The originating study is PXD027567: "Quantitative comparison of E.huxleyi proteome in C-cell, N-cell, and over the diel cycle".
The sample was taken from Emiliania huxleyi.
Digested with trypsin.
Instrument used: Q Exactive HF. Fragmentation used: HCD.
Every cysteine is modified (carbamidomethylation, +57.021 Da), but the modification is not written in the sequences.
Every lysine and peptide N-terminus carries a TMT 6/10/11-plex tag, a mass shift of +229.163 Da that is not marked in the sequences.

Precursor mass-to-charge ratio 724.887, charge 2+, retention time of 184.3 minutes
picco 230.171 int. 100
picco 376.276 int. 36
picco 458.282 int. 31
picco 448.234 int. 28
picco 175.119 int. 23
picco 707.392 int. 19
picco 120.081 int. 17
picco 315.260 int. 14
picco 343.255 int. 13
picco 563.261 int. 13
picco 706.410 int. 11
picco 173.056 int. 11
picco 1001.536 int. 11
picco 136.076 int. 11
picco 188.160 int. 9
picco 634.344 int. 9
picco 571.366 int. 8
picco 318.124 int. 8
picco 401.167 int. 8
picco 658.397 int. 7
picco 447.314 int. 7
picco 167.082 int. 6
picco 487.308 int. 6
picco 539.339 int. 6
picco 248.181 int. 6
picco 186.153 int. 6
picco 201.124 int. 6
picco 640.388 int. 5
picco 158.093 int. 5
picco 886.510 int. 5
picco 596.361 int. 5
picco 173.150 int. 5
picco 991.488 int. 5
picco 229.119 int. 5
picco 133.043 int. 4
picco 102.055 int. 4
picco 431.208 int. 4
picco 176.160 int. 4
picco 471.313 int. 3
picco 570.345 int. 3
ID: LDLSLDDLCR
Chance of being right: 0.99
Alternatives: none
PTMs: only the fixed ones
Intensity explained: 58%
Bond coverage: 7 of 9
Protein: RNA-binding protein (EMIHUDRAFT_426477, R1FPR2)
Neutral mass: 1447.759 Da
Order not fixed by the main ion series: L5-D6, L8-C9
Assigned peaks: 133.043 = imm(C(cam)), 158.093 = y1-NH3, 175.119 = y1, 230.171 = cleaved tag, 315.260 = a1, 318.124 = y2-NH3, 343.255 = b1, 431.208 = y3-NH3, 448.234 = y3, 458.282 = b2, 563.261 = y4, 571.366 = b3, 640.388 = b4-H2O, 658.397 = b4, 886.510 = b6, 991.488 = y8, 1001.536 = b7